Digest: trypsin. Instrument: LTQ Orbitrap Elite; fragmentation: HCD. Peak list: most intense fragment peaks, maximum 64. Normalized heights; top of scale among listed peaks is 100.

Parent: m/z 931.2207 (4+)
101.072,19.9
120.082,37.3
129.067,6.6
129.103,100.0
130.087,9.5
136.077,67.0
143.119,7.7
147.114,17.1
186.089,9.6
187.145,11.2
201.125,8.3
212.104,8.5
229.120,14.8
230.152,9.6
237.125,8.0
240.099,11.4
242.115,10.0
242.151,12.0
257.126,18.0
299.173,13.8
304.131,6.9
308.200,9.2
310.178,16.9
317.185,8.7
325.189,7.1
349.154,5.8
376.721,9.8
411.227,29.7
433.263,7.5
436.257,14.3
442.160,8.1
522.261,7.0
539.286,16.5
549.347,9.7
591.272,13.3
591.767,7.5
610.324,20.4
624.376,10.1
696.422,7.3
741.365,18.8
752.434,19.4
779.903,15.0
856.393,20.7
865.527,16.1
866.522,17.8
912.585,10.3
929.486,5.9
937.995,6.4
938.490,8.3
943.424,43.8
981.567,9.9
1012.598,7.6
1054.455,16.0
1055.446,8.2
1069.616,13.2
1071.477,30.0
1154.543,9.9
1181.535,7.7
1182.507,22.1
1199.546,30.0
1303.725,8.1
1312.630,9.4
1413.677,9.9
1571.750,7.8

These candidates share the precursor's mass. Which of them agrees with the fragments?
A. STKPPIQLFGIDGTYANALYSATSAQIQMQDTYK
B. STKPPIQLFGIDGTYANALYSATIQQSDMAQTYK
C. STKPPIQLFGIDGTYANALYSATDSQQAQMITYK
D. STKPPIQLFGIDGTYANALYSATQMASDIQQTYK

STKPPIQLFGIDGTYANALYSATIQQSDMAQTYK, choice B. The matched b and y ions number 16 for A, 22 for B, 15 for C and 16 for D.

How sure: secure, 99%
Peak identities: 101.072 imm. Q | 120.082 imm. F | 129.103 y1-H2O | 130.087 y1-NH3 | 136.077 imm. Y | 147.114 y1 | 186.089 internal AN | 201.125 internal ID-CO | 229.120 internal ID | 230.152 internal TK | 242.151 internal IQ | 257.126 internal QQ | 299.173 b3-H2O | 308.200 internal PPI | 310.178 y2 | 317.185 b3 | 349.154 internal YAN | 376.721 b7 2+ | 411.227 y3 | 433.263 b8 2+ | 436.257 internal PPIQ | 522.261 y4-NH3 | 539.286 y4 | 549.347 internal PPIQL | 591.272 y10-H2O 2+ | 591.767 y10-NH3 2+ | 610.324 y5 | 624.376 b6 | 741.365 y6 | 752.434 b7 | 856.393 y7 | 865.527 b8 | 866.522 b8 M+1 | 929.486 b18-NH3 2+ | 937.995 b18 2+ | 938.490 b18 2+ M+1 | 943.424 y8 | 1012.598 b9 | 1054.455 y9-NH3 | 1069.616 b10 | 1071.477 y9 | 1181.535 y10-H2O | 1199.546 y10 | 1312.630 y11 | 1413.677 y12 | 1571.750 y14